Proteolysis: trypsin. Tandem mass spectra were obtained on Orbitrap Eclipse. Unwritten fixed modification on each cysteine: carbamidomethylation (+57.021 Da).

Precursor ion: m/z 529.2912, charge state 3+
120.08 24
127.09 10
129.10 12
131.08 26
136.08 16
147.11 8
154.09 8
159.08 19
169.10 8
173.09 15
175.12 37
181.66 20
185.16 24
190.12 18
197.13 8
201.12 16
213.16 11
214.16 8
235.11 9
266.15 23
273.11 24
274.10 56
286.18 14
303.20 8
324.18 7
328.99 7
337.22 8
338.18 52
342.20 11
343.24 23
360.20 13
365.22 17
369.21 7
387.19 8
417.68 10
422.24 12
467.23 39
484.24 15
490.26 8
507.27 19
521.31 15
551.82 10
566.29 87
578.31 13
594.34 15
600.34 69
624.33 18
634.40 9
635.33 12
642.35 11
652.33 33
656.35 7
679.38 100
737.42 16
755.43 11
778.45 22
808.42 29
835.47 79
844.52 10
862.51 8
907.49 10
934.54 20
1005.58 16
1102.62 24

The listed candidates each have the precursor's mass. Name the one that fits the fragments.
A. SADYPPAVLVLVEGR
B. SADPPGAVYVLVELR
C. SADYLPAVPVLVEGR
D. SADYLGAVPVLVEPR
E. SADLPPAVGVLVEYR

SADLPPAVGVLVEYR (E).

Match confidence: high
Peak labels:
m/z 131.08: a2
m/z 136.08: imm. Y
m/z 159.08: b2
m/z 169.10: PA internal
m/z 175.12: y1
m/z 185.16: VL-CO internal
m/z 213.16: VL internal
m/z 266.15: PPA internal
m/z 274.10: b3
m/z 338.18: y2
m/z 365.22: PPAV internal
m/z 387.19: b4
m/z 422.24: PPAVG internal
m/z 467.23: y3
m/z 484.24: b5
m/z 521.31: PPAVGV internal
m/z 551.82: y10²⁺
m/z 566.29: y4
m/z 600.34: y11²⁺
m/z 624.33: a7
m/z 652.33: b7
m/z 679.38: y5
m/z 778.45: y6
m/z 808.42: b9
m/z 835.47: y7
m/z 907.49: b10
m/z 934.54: y8
m/z 1005.58: y9
m/z 1102.62: y10